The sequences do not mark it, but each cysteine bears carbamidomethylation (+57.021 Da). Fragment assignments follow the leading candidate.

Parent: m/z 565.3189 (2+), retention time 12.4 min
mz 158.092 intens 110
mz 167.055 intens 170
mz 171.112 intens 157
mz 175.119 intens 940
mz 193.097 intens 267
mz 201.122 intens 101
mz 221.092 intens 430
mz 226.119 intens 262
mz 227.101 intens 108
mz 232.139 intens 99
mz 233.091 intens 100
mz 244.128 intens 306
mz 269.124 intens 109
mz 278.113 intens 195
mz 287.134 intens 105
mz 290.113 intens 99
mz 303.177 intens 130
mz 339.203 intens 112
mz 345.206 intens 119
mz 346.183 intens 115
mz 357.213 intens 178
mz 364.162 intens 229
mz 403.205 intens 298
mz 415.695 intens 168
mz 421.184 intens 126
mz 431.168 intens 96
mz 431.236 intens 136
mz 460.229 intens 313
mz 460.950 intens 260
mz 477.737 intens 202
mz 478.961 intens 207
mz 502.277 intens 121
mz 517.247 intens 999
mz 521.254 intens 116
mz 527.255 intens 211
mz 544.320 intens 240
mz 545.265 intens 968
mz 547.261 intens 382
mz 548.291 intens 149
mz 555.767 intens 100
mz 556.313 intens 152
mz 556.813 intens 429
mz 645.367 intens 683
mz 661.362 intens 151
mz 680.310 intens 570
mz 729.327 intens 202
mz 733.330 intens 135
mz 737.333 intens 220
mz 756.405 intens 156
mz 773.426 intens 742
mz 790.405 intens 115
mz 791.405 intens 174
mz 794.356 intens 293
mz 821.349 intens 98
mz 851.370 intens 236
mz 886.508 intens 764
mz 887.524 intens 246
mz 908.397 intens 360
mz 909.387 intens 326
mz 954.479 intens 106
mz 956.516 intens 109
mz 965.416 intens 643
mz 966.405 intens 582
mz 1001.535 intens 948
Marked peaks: y1-NH3 at 158.092 | y1 at 175.119 | b2-H2O at 226.119 | b2-NH3 at 227.101 | b2 at 244.128 | y2 at 303.177 | b3-H2O at 339.203 | b3 at 357.213 | y3 at 431.236 | y4 at 544.320 | precursor-H2O(2+) at 556.313 | y5 at 645.367 | y6-NH3 at 756.405 | y6 at 773.426 | y7 at 886.508 | y8 at 1001.535
Match: KDIQTLQQR
How sure: 0.99
Theoretical neutral mass: 1128.6251 Da
Backbone bonds with an ion: 8 of 8
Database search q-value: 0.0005
Observed mass: 1128.623 Da

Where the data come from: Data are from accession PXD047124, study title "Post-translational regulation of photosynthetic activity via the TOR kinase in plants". Species: Nicotiana benthamiana. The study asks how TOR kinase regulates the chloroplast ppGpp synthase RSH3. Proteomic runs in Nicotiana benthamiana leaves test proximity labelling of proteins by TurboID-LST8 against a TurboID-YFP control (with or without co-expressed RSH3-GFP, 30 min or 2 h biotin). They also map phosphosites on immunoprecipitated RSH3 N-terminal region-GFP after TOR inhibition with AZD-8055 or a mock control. Experimental condition: material: leaf. Digestion: trypsin. Acquisition: HCD on Q Exactive.